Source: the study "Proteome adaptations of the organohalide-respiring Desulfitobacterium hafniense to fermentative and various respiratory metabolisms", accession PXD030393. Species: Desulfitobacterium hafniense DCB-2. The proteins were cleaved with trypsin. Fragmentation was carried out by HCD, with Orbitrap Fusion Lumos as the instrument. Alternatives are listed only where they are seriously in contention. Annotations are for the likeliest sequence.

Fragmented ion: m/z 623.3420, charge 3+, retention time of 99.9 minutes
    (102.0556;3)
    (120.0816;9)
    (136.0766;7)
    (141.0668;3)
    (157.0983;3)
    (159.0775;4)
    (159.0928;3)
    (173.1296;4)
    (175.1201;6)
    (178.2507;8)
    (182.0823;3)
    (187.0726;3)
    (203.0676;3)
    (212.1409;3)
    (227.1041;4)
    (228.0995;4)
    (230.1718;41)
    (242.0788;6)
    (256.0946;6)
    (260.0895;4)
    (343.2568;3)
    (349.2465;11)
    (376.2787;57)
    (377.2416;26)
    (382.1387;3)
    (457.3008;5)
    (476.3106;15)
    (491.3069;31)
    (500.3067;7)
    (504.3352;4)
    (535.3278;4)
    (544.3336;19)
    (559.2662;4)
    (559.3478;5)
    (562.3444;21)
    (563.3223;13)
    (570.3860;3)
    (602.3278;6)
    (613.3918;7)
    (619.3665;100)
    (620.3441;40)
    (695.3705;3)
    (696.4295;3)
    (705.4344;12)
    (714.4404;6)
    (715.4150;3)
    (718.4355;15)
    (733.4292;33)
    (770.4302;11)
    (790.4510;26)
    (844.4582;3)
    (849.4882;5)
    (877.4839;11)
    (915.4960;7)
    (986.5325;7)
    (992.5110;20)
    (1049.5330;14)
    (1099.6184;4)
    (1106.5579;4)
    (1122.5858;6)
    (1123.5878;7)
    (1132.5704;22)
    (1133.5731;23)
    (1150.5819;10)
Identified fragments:
120.0816 → immonium F
141.0668 → int. GT-18
157.0983 → int. VG
159.0775 → int. GT
159.0928 → immonium W
187.0726 → int. AN[Deamidated]
203.0676 → int. SD
230.1718 → tag ion
242.0788 → int. GSD-18
260.0895 → int. GSD
349.2465 → a1
376.2787 → y1
377.2416 → b1
491.3069 → y2
535.3278 → a2
544.3336 → y3-18
562.3444 → y3
563.3223 → b2
602.3278 → b3-18
619.3665 → y4
620.3441 → b3
705.4344 → a4
715.4150 → b4-18
718.4355 → y5
733.4292 → b4
790.4510 → b5
849.4882 → a6
877.4839 → b6
992.5110 → b7
1049.5330 → b8
1122.5858 → a9
1123.5878 → a9 13C
1132.5704 → b9-18
1133.5731 → b9-18 13C
1150.5819 → b9
Assignment: [TMT6plex]-FWGLGSDGTVGAN[Deamidated]K[TMT6plex]
Match confidence: 99%
Mods: a TMT 6/10/11-plex tag on the N-terminus, deamidation on N13 and a TMT 6/10/11-plex tag on K14; Elemental formula: C79[13C]8H132N18[15N]2O25; Calculated mass: 1866.9882 Da; Mass error: +8.6 ppm; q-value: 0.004